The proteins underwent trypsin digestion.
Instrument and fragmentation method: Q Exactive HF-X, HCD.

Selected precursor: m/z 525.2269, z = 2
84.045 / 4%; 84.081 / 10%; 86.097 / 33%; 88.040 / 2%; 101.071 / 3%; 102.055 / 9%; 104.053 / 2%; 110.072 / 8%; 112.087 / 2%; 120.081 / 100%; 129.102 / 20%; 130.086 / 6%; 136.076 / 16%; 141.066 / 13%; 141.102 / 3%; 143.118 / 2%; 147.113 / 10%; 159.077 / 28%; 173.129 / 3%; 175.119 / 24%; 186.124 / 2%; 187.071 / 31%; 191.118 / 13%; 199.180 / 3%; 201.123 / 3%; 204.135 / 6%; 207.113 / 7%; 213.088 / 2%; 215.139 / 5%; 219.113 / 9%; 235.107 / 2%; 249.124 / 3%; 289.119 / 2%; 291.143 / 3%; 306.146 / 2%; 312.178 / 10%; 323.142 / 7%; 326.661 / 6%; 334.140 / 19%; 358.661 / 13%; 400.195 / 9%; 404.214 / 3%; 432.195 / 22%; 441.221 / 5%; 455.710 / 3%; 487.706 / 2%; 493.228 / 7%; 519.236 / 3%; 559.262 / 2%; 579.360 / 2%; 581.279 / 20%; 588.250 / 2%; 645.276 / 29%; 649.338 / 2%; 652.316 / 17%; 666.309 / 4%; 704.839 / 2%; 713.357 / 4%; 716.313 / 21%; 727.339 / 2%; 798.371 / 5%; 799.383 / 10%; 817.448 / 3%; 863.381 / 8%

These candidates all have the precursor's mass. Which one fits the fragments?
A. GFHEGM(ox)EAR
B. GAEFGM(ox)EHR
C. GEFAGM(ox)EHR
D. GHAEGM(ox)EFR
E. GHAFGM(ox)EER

Answer: C, GEFAGM(ox)EHR. Count of matched b and y ions: 1 for A, 6 for B, 12 for C, 1 for D and 1 for E.

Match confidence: firm
Peak annotations:
m/z 175.119: y1 +R
m/z 312.178: y2 +H
m/z 441.221: y3 +E
m/z 588.250: y4 +M(ox)
m/z 645.276: y5 +G
m/z 323.142: y5²⁺
m/z 716.313: y6 +A
m/z 358.661: y6²⁺
m/z 863.381: y7 +F
m/z 432.195: y7²⁺
m/z 187.071: b2 +GE
m/z 334.140: b3 +F
m/z 581.279: y5-CH4SO
m/z 291.143: y5-CH4SO²⁺
m/z 652.316: y6-CH4SO
m/z 326.661: y6-CH4SO²⁺
m/z 799.383: y7-CH4SO
m/z 400.195: y7-CH4SO²⁺
m/z 487.706: y8-H2O²⁺
m/z 159.077: a2
m/z 306.146: a3
m/z 493.228: precursor-CH4SO²⁺
m/z 191.118: internal-FA-CO
m/z 219.113: internal-FA
m/z 84.045: imm. E-H2O
m/z 102.055: imm. E
m/z 104.053: imm. M
m/z 110.072: imm. H
m/z 112.087: imm. R-NH3
m/z 120.081: imm. F